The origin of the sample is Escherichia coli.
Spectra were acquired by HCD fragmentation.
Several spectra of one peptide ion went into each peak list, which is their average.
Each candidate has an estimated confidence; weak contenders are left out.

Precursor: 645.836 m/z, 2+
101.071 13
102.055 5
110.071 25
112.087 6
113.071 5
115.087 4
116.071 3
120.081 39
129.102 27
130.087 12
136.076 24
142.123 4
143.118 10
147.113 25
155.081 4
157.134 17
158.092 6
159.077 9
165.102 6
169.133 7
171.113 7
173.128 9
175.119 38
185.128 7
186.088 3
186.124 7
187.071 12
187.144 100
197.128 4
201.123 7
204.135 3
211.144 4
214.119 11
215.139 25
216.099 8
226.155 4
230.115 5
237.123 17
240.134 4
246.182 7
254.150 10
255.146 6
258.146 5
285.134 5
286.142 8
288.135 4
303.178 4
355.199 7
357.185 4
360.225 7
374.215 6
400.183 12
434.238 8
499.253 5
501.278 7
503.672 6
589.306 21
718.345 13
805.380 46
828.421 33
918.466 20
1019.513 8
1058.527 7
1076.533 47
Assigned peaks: y1 = 175.119, y2 = 303.178, y3 = 374.215, y5 = 589.306, y6 = 718.345, y7 = 805.380, y8 = 918.466, y9 = 1019.513, y10 = 1076.533, b2 = 215.139, y1-NH3 = 158.092, y3-NH3 = 357.185, y10-H2O = 1058.527, b2-H2O = 197.128, b3-H2O = 254.150, b4-H2O = 355.199, a2 = 187.144, int. LG-CO = 143.118, int. GT = 159.077, int. LG = 171.113, int. LS-CO = 173.128, int. LS = 201.123, int. SQ = 216.099, imm Q = 101.071, imm E = 102.055, imm R-NH3 = 112.087
Suggested sequence: TLGTLSESQAQR (prob. 0.99)
Molecular formula: C52H91N17O21
Theoretical neutral mass: 1289.6575 Da
Organism: Escherichia coli
Order taken from the database: T1-L2, S8-Q9